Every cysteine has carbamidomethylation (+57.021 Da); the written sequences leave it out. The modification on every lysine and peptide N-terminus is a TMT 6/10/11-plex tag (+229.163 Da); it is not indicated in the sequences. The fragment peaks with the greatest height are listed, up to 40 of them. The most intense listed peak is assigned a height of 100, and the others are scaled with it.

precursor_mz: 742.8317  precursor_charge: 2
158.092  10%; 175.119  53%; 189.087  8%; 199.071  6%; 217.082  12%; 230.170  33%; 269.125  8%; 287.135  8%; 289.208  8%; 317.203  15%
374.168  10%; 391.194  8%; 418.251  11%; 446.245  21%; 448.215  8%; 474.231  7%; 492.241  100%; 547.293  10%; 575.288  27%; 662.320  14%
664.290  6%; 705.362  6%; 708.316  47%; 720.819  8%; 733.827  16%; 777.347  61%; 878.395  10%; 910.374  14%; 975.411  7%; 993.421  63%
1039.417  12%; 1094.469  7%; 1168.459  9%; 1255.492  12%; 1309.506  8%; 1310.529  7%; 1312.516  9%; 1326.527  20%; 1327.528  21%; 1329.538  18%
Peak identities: {"175.119": "y1 +R", "391.194": "y3 +SE", "492.241": "y4 +T", "708.316": "y6 +TD", "910.374": "y8 +SD", "1039.417": "y9 +E", "1168.459": "y10 +E", "317.203": "b1 +S", "446.245": "b2 +E", "575.288": "b3 +E", "662.320": "b4 +S", "777.347": "b5 +D", "878.395": "b6 +T", "993.421": "b7 +D", "1094.469": "b8 +T", "158.092": "y1-NH3", "287.135": "y2-NH3", "374.168": "y3-NH3", "474.231": "y4-H2O", "975.411": "b7-H2O", "289.208": "a1", "418.251": "a2", "547.293": "a3", "733.827": "precursor-H2O^2+", "189.087": "int TS", "199.071": "int ES-H2O", "217.082": "int ES", "230.170": "intact tag"}
Best hit: SEESDTDTSER
P(correct): 0.99
PTMs: only the fixed ones
Chemical formula: C54[13C]4H94N15[15N]O29
Monoisotopic mass: 1483.6477 Da
Backbone bonds with an ion: 9 of 10
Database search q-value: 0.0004
Species: Rattus norvegicus

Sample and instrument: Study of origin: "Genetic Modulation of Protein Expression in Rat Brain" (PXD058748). The sample was obtained from Rattus norvegicus. Sample details: material: whole brain. Digestion enzyme: trypsin. MS2 spectra: HCD, acquired on Orbitrap Fusion.